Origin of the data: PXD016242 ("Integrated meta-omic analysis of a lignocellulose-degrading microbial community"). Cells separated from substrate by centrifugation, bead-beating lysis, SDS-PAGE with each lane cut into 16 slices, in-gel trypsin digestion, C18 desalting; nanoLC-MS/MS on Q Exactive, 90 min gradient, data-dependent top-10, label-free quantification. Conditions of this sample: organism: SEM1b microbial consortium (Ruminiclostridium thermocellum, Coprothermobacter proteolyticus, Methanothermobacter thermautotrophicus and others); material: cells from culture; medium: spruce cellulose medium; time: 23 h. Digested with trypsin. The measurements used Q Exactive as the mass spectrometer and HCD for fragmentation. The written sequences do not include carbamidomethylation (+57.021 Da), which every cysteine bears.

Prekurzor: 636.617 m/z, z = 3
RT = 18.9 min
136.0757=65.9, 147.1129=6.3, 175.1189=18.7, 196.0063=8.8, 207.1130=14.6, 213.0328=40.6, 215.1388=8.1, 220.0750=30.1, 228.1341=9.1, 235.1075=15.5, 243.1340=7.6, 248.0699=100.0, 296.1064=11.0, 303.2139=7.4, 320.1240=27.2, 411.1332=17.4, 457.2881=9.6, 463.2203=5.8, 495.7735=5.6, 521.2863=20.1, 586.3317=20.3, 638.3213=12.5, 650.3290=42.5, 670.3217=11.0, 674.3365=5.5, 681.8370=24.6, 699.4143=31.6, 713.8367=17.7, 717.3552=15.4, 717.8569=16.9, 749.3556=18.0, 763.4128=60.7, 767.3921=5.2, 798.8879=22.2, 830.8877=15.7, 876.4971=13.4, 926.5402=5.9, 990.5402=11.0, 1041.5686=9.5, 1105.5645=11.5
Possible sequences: {"SCYASSM[Oxidation]DNIIEAM[Oxidation]KR": "99%"}
PTMs: oxidation on M7 and oxidation on M14
Formula: C76H126N22O29S3
Calculated mass: 1906.8223 Da
Matched intensity: 86%
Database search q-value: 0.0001
Observed mass: 1906.829 Da
Residues the ladder does not order: S1-C2, S6-M7, A13-M14
Peak labels: [(175.1189, "y1"), (303.2139, "y2"), (521.2863, "y4"), (650.3290, "y5"), (763.4128, "y6"), (876.4971, "y7"), (990.5402, "y8"), (495.7735, "y8^2+"), (1105.5645, "y9"), (670.3217, "y11^2+"), (713.8367, "y12^2+"), (749.3556, "y13^2+"), (830.8877, "y14^2+"), (248.0699, "b2"), (411.1332, "b3"), (457.2881, "y4-64"), (586.3317, "y5-64"), (699.4143, "y6-64"), (926.5402, "y8-64"), (1041.5686, "y9-64"), (638.3213, "y11-64^2+"), (681.8370, "y12-64^2+"), (717.3552, "y13-64^2+"), (798.8879, "y14-64^2+"), (220.0750, "a2"), (207.1130, "int. YA-28"), (215.1388, "int. IE-28"), (228.1341, "int. NI"), (235.1075, "int. YA"), (243.1340, "int. IE"), (136.0757, "immonium Y"), (717.8569, "y13-64^2+ iso1")]